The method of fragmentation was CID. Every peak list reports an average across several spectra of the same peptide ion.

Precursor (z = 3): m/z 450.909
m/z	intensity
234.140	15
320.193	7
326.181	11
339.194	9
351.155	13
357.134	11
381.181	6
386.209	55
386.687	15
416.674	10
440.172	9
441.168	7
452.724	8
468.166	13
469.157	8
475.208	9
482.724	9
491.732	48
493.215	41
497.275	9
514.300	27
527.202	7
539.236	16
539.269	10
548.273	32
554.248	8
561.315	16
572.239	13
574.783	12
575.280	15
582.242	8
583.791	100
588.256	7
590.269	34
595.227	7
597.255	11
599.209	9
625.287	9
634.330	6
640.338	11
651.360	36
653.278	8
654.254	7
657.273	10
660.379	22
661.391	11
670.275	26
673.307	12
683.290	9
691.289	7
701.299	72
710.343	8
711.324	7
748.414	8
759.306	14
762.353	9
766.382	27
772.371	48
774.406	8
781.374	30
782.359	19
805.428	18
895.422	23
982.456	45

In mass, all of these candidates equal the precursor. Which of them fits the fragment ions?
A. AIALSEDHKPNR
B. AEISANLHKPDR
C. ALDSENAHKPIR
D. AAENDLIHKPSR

Best fit: A

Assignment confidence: near certain, 99%
Annotation:
- 326.181: y5++
- 381.181: int(DHK)
- 386.209: y3
- 469.157: int(SEDH)
- 482.724: y8-H2O++
- 491.732: y8++
- 497.275: y4-NH3
- 514.300: y4
- 539.269: y9-H2O++
- 548.273: y9++
- 574.783: y10-H2O++
- 575.280: y10-NH3++
- 583.791: y10++
- 634.330: y5-NH3
- 640.338: y11++
- 651.360: y5
- 766.382: y6
- 895.422: y7
- 982.456: y8